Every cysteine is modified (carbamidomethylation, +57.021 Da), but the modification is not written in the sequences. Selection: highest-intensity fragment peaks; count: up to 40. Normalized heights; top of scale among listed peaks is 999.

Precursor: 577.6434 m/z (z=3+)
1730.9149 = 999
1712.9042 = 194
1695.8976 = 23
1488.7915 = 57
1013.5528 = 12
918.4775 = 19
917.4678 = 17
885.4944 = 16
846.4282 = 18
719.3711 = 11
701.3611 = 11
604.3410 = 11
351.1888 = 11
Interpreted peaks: 846.4282 (y6), 917.4678 (y7), 1488.7915 (y12), 351.1888 (b6^2), 885.4944 (b8), 1013.5528 (b9), 1730.9149 (parent), 918.4775 (y7 isotope)
ID: ELHAHLLAQDK[+86.0368]QNK [very low, 35%]

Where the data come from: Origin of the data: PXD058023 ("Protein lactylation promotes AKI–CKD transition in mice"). The analysed material came from Mus musculus. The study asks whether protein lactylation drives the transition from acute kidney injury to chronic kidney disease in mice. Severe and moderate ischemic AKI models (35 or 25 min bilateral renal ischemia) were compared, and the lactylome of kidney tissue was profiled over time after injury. Sample conditions: material: kidney. The protein sample was treated with trypsin for digestion. Spectrometer: timsTOF Pro. Fragment peaks have been charge-reduced to 1+ wherever their charge could be determined.